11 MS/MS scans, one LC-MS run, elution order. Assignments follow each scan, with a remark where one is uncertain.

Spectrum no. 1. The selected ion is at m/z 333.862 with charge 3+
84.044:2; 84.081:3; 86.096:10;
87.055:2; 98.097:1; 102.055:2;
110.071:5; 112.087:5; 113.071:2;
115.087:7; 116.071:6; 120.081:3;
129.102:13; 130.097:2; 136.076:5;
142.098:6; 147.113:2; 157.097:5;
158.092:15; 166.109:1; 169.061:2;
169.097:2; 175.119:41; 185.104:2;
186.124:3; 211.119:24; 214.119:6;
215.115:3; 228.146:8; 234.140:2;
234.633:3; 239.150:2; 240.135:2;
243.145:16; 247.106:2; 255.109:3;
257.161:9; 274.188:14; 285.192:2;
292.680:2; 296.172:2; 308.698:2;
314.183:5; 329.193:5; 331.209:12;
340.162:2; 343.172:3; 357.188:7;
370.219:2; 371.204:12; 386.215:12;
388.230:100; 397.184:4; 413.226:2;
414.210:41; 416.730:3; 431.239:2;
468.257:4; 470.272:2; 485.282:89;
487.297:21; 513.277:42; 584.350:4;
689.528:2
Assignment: AREGVVGGVR, probability 0.99
Ions assigned: 84.044 [E-H2O immonium], 102.055 [E immonium], 112.087 [R-NH3 immonium], 129.102 [internal GV-CO], 157.097 [internal GV], 158.092 [y1-NH3], 166.109 [y3++], 175.119 [y1], 211.119 [b2-NH3], 214.119 [internal VGG], 228.146 [b2], 257.161 [y2-NH3], 274.188 [y2], 314.183 [y3-NH3], 329.193 [a3], 331.209 [y3], 340.162 [b3-NH3], 343.172 [internal REG], 357.188 [b3], 370.219 [y4-H2O], 371.204 [y4-NH3], 386.215 [a4], 388.230 [y4], 397.184 [b4-NH3], 414.210 [b4], 470.272 [y5-NH3], 485.282 [a5], 487.297 [y5], 513.277 [b5]

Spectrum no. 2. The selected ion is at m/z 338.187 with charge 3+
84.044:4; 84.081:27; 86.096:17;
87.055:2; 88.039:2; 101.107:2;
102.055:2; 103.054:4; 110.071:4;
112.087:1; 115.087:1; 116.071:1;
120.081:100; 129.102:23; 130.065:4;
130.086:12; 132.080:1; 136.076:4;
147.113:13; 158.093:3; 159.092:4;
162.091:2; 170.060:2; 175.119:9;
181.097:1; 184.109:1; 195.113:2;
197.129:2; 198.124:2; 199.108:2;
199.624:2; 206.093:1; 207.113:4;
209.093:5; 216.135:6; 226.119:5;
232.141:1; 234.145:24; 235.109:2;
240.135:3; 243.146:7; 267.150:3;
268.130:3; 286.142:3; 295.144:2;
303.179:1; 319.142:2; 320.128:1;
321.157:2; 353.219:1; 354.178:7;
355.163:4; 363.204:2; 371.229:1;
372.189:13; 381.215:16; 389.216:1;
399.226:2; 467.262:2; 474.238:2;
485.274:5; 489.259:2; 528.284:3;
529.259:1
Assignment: NKEIFFSK, probability 0.99
Ions assigned: 84.044 [E-H2O immonium], 84.081 [K-NH3 immonium], 86.096 [L/I immonium], 87.055 [a1], 101.107 [K immonium], 102.055 [E immonium], 120.081 [F immonium], 129.102 [y1-H2O], 130.086 [y1-NH3], 147.113 [y1], 207.113 [internal FS-CO], 216.135 [y2-H2O], 226.119 [b2-NH3], 234.145 [y2], 235.109 [internal FS], 243.146 [b2], 267.150 [internal FF-CO], 295.144 [internal FF], 353.219 [internal KEI-H2O], 354.178 [b3-H2O], 355.163 [b3-NH3], 363.204 [y3-H2O], 371.229 [internal KEI], 372.189 [b3], 381.215 [y3], 467.262 [b4-H2O], 485.274 [b4], 528.284 [y4]

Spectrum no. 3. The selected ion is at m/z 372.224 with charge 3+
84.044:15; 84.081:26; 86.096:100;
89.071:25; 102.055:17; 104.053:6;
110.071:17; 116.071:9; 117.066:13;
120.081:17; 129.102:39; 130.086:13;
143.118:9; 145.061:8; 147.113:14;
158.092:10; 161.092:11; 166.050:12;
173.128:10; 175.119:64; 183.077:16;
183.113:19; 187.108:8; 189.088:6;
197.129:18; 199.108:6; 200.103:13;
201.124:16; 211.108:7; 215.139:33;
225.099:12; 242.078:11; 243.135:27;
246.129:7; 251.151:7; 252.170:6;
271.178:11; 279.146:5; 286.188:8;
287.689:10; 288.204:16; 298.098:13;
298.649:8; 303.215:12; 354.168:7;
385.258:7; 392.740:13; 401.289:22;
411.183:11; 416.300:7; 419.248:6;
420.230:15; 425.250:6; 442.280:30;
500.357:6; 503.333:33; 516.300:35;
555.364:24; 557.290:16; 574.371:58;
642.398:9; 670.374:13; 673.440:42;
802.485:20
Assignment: AQLEVASLKR, probability 0.99
Ions assigned: 84.044 [E-H2O immonium], 84.081 [K-NH3 immonium], 86.096 [L/I immonium], 102.055 [E immonium], 158.092 [y1-NH3], 175.119 [y1], 183.077 [b2-NH3], 200.103 [b2], 252.170 [y4++], 286.188 [y2-NH3], 287.689 [y5++], 303.215 [y2], 392.740 [y7-H2O++], 416.300 [y3], 503.333 [y4], 574.371 [y5], 673.440 [y6], 802.485 [y7]

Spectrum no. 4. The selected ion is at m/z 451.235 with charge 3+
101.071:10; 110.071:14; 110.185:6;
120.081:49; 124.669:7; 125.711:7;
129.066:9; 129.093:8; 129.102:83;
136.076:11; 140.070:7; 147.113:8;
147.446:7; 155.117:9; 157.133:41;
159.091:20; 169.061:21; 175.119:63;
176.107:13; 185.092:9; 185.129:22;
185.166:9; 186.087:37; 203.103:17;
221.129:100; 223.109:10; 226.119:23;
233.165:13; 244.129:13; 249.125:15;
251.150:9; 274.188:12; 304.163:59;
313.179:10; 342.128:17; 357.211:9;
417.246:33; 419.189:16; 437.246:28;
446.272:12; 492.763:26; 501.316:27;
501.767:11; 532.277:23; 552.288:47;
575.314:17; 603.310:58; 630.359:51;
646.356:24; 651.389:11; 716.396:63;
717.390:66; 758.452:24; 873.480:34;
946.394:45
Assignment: TFTEDKENLVR, probability 0.99
Ions assigned: 120.081 [F immonium], 175.119 [y1], 221.129 [a2], 249.125 [b2], 274.188 [y2], 437.246 [y7++], 492.763 [y8-H2O++], 501.316 [y4], 501.767 [y8++], 552.288 [y9++], 630.359 [y5], 758.452 [y6], 873.480 [y7]

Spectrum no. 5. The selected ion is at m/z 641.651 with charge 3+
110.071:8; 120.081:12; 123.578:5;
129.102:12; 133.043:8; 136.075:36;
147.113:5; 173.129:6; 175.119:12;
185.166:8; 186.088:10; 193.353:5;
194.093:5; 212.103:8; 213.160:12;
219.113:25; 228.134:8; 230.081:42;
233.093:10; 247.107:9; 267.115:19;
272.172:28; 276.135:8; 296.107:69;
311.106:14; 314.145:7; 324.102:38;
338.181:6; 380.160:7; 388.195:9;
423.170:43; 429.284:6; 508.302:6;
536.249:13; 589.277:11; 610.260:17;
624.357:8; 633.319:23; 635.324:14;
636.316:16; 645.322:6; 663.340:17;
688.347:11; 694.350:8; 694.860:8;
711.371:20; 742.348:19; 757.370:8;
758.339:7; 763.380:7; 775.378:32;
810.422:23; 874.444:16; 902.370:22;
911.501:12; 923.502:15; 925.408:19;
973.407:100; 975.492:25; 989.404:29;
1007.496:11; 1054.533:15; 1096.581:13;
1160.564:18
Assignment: C(cam)YVLVQGQTVSVM(ox)GTHK, probability 0.99
Ions assigned: 110.071 [H immonium], 129.102 [y1-H2O], 133.043 [a1], 136.075 [Y immonium], 147.113 [y1], 296.107 [a2], 314.145 [internal QGQ], 324.102 [b2], 388.195 [y7++], 423.170 [b3], 536.249 [b4], 589.277 [y5], 635.324 [b5], 688.347 [y6], 694.350 [y13++], 757.370 [y7-H2O], 763.380 [b6], 775.378 [y7], 874.444 [y8], 911.501 [y9-CH4SO], 975.492 [y9], 1096.581 [y11-CH4SO], 1160.564 [y11]

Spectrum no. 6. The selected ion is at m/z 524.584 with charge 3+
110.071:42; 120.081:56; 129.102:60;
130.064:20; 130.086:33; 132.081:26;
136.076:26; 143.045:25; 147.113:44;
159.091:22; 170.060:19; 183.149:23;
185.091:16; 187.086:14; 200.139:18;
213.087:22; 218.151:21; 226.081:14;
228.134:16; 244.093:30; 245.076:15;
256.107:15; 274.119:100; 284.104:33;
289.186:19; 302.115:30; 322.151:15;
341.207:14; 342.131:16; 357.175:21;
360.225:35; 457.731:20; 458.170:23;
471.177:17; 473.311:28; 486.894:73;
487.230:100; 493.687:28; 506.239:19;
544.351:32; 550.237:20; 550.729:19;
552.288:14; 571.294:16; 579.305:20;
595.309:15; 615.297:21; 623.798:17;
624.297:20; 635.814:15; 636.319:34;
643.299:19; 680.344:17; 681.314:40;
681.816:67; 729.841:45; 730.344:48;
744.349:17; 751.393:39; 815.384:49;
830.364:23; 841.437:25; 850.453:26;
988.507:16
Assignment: DWENLVATHSM(ox)PR, probability 0.90
Ions assigned: 110.071 [H immonium], 159.091 [W immonium], 274.119 [a2], 284.104 [b2-H2O], 302.115 [b2], 322.151 [y5++], 357.175 [internal ENL], 457.731 [y8++], 506.239 [y4], 571.294 [y10++], 635.814 [y11++], 643.299 [y5], 680.344 [y6-CH4SO], 744.349 [y6], 815.384 [y7], 850.453 [y8-CH4SO]

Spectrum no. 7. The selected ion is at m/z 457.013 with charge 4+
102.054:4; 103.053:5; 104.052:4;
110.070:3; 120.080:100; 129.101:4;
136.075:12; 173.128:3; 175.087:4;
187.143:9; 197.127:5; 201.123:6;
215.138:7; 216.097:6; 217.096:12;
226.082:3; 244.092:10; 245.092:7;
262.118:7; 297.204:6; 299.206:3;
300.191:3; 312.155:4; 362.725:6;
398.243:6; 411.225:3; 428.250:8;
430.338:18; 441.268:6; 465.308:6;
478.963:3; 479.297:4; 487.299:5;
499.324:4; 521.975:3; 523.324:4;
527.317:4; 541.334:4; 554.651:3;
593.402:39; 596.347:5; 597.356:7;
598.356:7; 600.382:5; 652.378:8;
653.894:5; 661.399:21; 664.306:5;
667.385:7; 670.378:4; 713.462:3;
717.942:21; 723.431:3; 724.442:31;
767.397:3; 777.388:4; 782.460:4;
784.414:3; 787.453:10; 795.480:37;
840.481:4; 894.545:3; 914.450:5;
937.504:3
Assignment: FGGEFVLPGHILVRQR, probability 0.60
Ions assigned: 102.054 [E immonium], 110.070 [H immonium], 120.080 [F immonium], 226.082 [internal GGE-H2O], 244.092 [internal GGE], 262.118 [b3], 441.268 [y3-H2O], 478.963 [y12+++], 479.297 [y12+++ iso1], 521.975 [y13+++], 717.942 [y12++], 782.460 [y13++]

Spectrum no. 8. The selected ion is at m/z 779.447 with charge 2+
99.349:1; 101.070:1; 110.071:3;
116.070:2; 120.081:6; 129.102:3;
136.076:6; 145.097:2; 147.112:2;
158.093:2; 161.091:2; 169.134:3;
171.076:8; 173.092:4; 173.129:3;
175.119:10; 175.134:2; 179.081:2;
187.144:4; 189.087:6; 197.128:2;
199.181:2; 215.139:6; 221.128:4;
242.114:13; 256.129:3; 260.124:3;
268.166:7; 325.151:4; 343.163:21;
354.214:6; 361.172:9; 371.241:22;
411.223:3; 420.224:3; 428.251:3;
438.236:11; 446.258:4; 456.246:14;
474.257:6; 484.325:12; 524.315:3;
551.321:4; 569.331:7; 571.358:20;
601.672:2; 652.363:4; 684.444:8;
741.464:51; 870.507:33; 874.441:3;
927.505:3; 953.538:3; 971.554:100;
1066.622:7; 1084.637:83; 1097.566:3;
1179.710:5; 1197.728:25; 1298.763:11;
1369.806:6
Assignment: STATLLTEGLSLPVR, probability 0.99
Ions assigned: 145.097 [internal TA-CO], 158.093 [y1-NH3], 161.091 [a2], 169.134 [internal PV-CO], 171.076 [b2-H2O], 173.092 [internal TA], 175.119 [y1], 187.144 [internal TL-CO], 189.087 [b2], 197.128 [internal PV], 215.139 [internal TL], 242.114 [b3-H2O], 260.124 [b3], 343.163 [b4-H2O], 354.214 [y3-NH3], 361.172 [b4], 371.241 [y3], 456.246 [b5-H2O], 474.257 [b5], 484.325 [y4], 569.331 [b6-H2O], 571.358 [y5], 684.444 [y6], 741.464 [y7], 870.507 [y8], 953.538 [y9-H2O], 971.554 [y9], 1066.622 [y10-H2O], 1084.637 [y10], 1179.710 [y11-H2O], 1197.728 [y11], 1298.763 [y12], 1369.806 [y13]

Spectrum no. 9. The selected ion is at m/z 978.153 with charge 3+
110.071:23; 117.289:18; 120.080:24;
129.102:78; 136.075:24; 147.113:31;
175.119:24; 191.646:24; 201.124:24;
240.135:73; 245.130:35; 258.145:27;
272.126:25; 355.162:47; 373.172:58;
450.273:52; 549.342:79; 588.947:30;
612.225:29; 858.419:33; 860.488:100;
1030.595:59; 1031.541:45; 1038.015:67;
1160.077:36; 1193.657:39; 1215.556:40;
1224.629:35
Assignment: EKDIEATAPFYYSSHYGLPVDVGFVK, probability 0.90
Ions assigned: 110.071 [H immonium], 120.080 [F immonium], 129.102 [y1-H2O], 136.075 [Y immonium], 147.113 [y1], 240.135 [b2-H2O], 245.130 [internal PF], 258.145 [b2], 272.126 [internal DVG], 355.162 [b3-H2O], 373.172 [b3], 450.273 [y4], 549.342 [y5], 858.419 [b8], 860.488 [y8], 1030.595 [y10], 1038.015 [y18++], 1193.657 [y11]

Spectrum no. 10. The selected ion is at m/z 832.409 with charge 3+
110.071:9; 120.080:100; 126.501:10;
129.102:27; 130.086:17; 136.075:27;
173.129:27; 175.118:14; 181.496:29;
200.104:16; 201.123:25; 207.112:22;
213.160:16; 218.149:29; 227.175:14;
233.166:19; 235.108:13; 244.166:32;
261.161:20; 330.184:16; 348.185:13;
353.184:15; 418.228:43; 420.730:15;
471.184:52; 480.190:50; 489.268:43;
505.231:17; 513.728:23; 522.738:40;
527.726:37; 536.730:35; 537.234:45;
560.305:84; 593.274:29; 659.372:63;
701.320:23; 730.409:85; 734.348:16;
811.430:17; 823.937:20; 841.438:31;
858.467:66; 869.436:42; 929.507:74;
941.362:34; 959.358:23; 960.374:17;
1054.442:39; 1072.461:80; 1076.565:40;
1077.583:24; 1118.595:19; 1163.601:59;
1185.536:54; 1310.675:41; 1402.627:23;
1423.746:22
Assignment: EGIHC(cam)NM(ox)TLLFSFAQAVAAAEAK, probability 0.99
Ions assigned: 110.071 [H immonium], 120.080 [F immonium], 129.102 [y1-H2O], 130.086 [y1-NH3], 200.104 [internal AQ], 201.123 [y2-NH3], 207.112 [internal FS-CO], 218.149 [y2], 227.175 [internal LL], 233.166 [internal LF-CO], 235.108 [internal FS], 261.161 [internal LF], 330.184 [y7++], 418.228 [y4], 420.730 [y9-H2O++], 471.184 [b8-H2O++], 480.190 [b8++], 489.268 [y5], 527.726 [b9-H2O++], 536.730 [b9++], 537.234 [b9++ iso1], 560.305 [y6], 593.274 [b10++], 659.372 [y7], 701.320 [b12-H2O++], 730.409 [y8], 841.438 [y9-NH3], 858.467 [y9], 929.507 [y10], 941.362 [b8-H2O], 959.358 [b8], 1054.442 [b9-H2O], 1072.461 [b9], 1076.565 [y11], 1163.601 [y12], 1185.536 [b10], 1310.675 [y13], 1402.627 [b12-NH3], 1423.746 [y14]

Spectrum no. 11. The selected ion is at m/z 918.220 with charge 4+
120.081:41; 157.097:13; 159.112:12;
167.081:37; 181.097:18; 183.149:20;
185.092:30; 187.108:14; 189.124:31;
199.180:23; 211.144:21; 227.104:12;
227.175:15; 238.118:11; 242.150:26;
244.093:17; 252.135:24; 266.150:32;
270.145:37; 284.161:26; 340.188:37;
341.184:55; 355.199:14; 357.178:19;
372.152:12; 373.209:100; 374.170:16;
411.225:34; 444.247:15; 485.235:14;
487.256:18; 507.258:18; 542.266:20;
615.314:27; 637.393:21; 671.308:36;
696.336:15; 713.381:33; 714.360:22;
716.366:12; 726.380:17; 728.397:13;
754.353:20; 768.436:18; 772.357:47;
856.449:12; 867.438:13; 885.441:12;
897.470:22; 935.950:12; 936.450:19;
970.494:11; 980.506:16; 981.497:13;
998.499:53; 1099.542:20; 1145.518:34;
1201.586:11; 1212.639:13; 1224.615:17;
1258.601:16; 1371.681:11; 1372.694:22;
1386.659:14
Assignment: LLPLEAMETPEFLQLQNEISSSLSTGQPTAAPSVA, probability 0.90
Ions assigned: 120.081 [F immonium], 189.124 [y2], 199.180 [a2], 227.175 [b2], 252.135 [internal PTA-H2O], 266.150 [internal PSV-H2O], 270.145 [internal PTA], 284.161 [internal PSV], 340.188 [internal PLE], 341.184 [internal PTAA], 355.199 [y4-H2O], 357.178 [internal NEI], 372.152 [internal QNE], 373.209 [y4], 374.170 [internal PEF], 411.225 [internal PLEA], 444.247 [y5], 485.235 [internal LQNE], 487.256 [internal PEFL], 542.266 [internal PLEAM], 615.314 [internal PEFLQ], 637.393 [b6], 671.308 [internal PLEAME], 713.381 [y8], 728.397 [internal PEFLQL], 768.436 [b7], 897.470 [b8], 980.506 [b9-H2O], 981.497 [y11-H2O], 1224.615 [b11], 1371.681 [b12]

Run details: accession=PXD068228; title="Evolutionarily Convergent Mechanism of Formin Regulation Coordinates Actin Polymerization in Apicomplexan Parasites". The sample derives from Toxoplasma gondii ME49. Experimental condition: strain: ME49; extract: in-gel tryptic digest. Digested with trypsin. Instrument | Orbitrap Eclipse.